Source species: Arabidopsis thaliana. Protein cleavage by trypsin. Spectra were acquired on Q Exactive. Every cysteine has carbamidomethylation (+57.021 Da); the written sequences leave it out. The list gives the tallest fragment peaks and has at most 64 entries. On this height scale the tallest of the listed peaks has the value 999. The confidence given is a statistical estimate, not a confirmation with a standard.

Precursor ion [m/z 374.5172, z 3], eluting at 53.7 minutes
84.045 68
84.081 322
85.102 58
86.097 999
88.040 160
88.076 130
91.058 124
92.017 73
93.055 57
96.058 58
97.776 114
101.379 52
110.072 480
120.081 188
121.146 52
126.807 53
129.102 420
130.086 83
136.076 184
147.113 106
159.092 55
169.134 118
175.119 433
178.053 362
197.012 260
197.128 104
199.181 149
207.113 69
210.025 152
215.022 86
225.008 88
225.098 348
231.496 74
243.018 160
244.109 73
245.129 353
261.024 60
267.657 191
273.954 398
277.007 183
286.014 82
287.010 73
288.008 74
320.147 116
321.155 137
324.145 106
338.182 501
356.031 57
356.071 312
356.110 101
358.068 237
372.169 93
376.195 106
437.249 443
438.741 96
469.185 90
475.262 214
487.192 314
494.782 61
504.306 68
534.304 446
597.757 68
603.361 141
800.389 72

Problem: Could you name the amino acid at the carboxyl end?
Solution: Residue: arginine (R).

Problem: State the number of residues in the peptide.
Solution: 9 amino acid residues.

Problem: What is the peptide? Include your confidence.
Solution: HSFDTPVYR
ID confidence: confident

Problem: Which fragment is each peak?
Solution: 175.119 y1; 338.182 y2; 437.249 y3; 534.304 y4; 267.657 y4^2; 225.098 b2; 372.169 b3; 487.192 b4; 321.155 y2-NH3; 469.185 b4-H2O; 88.040 D immonium; 110.072 H immonium; 120.081 F immonium; 136.076 Y immonium

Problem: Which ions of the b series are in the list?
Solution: b2, b3 and b4.

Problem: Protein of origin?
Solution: V-type proton ATPase subunit C (VHA-C, Q9SDS7), residues 30 to 38.